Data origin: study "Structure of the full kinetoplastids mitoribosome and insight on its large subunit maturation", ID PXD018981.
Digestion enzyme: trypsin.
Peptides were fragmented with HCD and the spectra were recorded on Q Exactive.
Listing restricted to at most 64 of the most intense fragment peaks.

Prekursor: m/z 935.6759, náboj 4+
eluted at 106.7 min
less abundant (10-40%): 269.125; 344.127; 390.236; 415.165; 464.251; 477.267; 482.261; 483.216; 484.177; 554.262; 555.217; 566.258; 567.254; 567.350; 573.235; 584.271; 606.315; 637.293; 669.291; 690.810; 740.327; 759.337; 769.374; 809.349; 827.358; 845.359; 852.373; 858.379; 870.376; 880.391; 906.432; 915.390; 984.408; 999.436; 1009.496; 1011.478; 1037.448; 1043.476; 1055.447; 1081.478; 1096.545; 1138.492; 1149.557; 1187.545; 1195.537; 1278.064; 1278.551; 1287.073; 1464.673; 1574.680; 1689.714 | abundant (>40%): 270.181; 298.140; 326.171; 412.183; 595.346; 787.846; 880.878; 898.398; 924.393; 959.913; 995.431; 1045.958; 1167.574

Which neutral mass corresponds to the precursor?
Take the m/z, subtract 1.00728, multiply what remains by 4, and you get 3738.674 Da.

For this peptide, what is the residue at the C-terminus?
Valine, written V.

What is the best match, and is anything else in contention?
GVLPDLPMDASAPAENATAASADGGGTDGSHHYESKGSV
Assignment confidence: confident, 99%

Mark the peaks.
b6 = 595.346, y19 2+ = 924.393, internal LPD = 326.171, y20 2+ = 959.913, y22 2+ = 1045.958, y16 2+ = 787.846, y21 2+ = 995.431, b12 = 1167.574, b3 = 270.181, y18 2+ = 880.878, internal PAEN = 412.183, internal PAE = 298.140, y11 = 1187.545, y17 2+ = 845.359, a6 = 567.350, y27 2+ = 1287.073, y5 = 477.267, internal PMD = 344.127, internal PDLPMD = 669.291, b5 = 482.261, y16 = 1574.680, y24 2+ = 1138.492, y8 = 906.432, internal PMDA = 415.165, y7 = 769.374, y27 3+ = 858.379, internal PMDASA = 573.235, y27-NH3 2+ = 1278.551, internal PDLPM = 554.262, b12-H2O = 1149.557, y23 2+ = 1081.478, y6 = 606.315, y22-NH3 2+ = 1037.448, b5-H2O = 464.251, b10 = 1009.496, y4 = 390.236, y19-H2O 2+ = 915.390, y15 2+ = 759.337, b11 = 1096.545, y17 = 1689.714, y27-H2O 2+ = 1278.064, internal PAENAT = 584.271